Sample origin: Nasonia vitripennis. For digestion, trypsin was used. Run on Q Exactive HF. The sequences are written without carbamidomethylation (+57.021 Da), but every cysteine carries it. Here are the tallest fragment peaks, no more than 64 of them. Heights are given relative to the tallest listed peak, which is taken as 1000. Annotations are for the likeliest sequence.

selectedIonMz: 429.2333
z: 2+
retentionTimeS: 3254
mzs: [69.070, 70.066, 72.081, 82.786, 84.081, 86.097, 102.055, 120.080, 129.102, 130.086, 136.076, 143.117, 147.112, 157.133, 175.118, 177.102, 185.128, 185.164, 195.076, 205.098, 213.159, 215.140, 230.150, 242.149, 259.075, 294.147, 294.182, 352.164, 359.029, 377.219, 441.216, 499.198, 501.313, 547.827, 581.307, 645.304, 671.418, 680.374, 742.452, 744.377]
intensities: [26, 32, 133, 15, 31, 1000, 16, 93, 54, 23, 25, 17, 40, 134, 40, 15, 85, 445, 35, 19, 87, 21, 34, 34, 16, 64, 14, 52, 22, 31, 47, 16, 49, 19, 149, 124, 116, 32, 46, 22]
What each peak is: y1 147.112, y2 294.147, y3 441.216, y5 645.304, y6 744.377, b2 213.159, y1-H2O 129.102, y1-NH3 130.086, y2-CH4SO 230.150, y3-CH4SO 377.219, y5-CH4SO 581.307, y6-CH4SO 680.374, a2 185.164, int(GF-CO) 177.102, int(GF) 205.098, int(GFF) 352.164, int(GFFM[+15.9949]) 499.198, immonium V 72.081, immonium K-NH3 84.081, immonium L/I 86.097, immonium F 120.080
Peptide matches:
1. IVGFFM[+15.9949]K 99%
Chemical formula: C42H64N8O9S | Calculated mass: 856.4517 Da | Matched intensity: 77% | Cleavages seen: 5 of 6 | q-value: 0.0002 | Source protein: Uncharacterized protein (A0A7M7TCF4) | Protein positions: 445-451 | Precursor neutral mass: 856.452 Da | Order not fixed by the main ion series: G3-F4